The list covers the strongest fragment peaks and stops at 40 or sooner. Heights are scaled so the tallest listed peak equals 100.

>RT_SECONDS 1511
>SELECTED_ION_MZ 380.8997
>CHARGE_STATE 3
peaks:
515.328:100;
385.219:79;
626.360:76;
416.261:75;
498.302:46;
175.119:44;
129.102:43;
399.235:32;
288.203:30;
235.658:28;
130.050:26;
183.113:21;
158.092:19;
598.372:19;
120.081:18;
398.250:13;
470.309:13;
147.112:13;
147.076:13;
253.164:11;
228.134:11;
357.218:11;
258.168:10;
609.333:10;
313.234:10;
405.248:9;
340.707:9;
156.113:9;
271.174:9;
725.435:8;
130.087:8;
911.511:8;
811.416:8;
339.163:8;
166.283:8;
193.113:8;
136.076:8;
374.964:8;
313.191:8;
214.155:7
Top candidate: IRDLQVQLR
P(correct): 99%
Mods: none; Elemental formula: C49H89N17O14; Theoretical neutral mass: 1139.6775 Da; Mass error: -0.2 ppm; Matched intensity: 67%; Bonds covered: 6 of 8; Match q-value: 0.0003; Observed mass: 1139.677 Da
Ions assigned:
  515.328 y4
  385.219 b3
  626.360 b5
  416.261 y3
  498.302 b4
  175.119 y1
  399.235 y3-17
  288.203 y2
  158.092 y1-17
  398.250 y3-18
  470.309 a4
  253.164 b2-17
  228.134 QV internal
  258.168 y4^2
  609.333 b5-17
  271.174 y2-17
  725.435 b6
  193.113 b3^2

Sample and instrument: Sample conditions: organism: Plasmodium falciparum. The digesting enzyme was trypsin. Fragment ions were generated by HCD.